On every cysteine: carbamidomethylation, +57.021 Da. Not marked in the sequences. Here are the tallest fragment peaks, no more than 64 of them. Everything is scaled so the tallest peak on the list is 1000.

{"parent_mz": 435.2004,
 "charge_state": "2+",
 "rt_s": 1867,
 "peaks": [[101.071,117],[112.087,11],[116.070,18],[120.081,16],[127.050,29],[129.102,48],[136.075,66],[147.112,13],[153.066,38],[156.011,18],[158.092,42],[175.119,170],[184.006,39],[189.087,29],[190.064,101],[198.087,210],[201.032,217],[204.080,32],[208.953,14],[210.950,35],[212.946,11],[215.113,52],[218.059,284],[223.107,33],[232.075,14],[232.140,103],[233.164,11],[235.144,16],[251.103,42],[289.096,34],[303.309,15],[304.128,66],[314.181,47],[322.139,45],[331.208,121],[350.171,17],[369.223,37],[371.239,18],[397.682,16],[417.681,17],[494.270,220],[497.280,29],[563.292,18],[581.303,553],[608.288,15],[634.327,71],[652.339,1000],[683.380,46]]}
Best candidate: GCASYVGR
Match probability: 0.99
Other possibilities: -
Mods: only the fixed ones | Elemental formula: C35H56N12O12S | Explained intensity: 75% | Backbone bonds with an ion: 6 of 7 | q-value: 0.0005 | Source protein: Metalloendopeptidase (nas-15, A0A2B4REZ7) | Location: 122-129 | Precursor neutral mass: 868.386 Da
Peak annotations: y6 = 652.339, y5 = 581.303, b2 = 218.059, y4 = 494.270, y1 = 175.119, y3 = 331.208, y2 = 232.140, a2 = 190.064, y6-H2O = 634.327, imm. Y = 136.075, internal-ASY-H2O = 304.128, y2-NH3 = 215.113, y3-NH3 = 314.181, internal-ASY = 322.139, internal-SY = 251.103, y1-NH3 = 158.092, b3 = 289.096, internal-SY-CO = 223.107, internal-CA-CO = 204.080, y5-H2O = 563.292, internal-SYV = 350.171, y7-H2O++ = 397.682, internal-CA = 232.075, imm. R-NH3 = 112.087

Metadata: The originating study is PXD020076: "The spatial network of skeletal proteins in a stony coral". Sample from Stylophora pistillata. Sample details: material: skeleton (cleaned skeletal powder); treatment: BS3 cross-linking; extract: EDTA-soluble skeletal organic matrix. enzyme=trypsin. Acquisition instrument: Q Exactive HF.